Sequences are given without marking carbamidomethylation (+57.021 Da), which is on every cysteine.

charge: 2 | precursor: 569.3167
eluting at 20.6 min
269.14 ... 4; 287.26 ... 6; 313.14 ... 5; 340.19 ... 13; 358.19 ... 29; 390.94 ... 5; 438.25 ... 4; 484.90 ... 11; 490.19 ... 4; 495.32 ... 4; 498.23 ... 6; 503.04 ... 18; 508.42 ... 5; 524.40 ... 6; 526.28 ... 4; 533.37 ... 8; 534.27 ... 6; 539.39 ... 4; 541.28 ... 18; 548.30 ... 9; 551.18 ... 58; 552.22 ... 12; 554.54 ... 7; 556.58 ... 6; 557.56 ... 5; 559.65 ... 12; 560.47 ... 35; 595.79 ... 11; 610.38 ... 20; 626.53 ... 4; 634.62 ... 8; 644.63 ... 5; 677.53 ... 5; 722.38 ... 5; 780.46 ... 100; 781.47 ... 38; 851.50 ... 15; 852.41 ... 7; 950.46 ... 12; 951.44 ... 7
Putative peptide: ASGAAPAPISAPK, strong, 90%
Mods: none | Formula: C50H84N14O16 | Precursor mass error: -0.1 ppm | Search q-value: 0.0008 | Protein: V-SNARE coiled-coil homology domain-containing protein (CHLRE_12g558250v5, A0A2K3D5P0) | Protein's organism: Chlamydomonas reinhardtii | Observed mass: 1136.619 Da | Order not fixed by the main ion series: A1-A4, P6-A7, P8-K13
Marked peaks: b4-H2O (269.14); b4 (287.26); b5-H2O (340.19); b5 (358.19); y8++ (390.94); b7-H2O (508.42); b7 (526.28); parent-H2O++ (560.47); y8 (780.46); y8 isotope (781.47); y9 (851.50); y9 isotope (852.41)

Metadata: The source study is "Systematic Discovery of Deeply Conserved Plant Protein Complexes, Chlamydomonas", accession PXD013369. Sample organism: Chlamydomonas reinhardtii. Conditions of this sample: run type: fraction series; material: whole cells; fraction: 50. Digest: trypsin. The fragmentation method was CID. Fragment masses are of low resolution, good to about 0.5 m/z.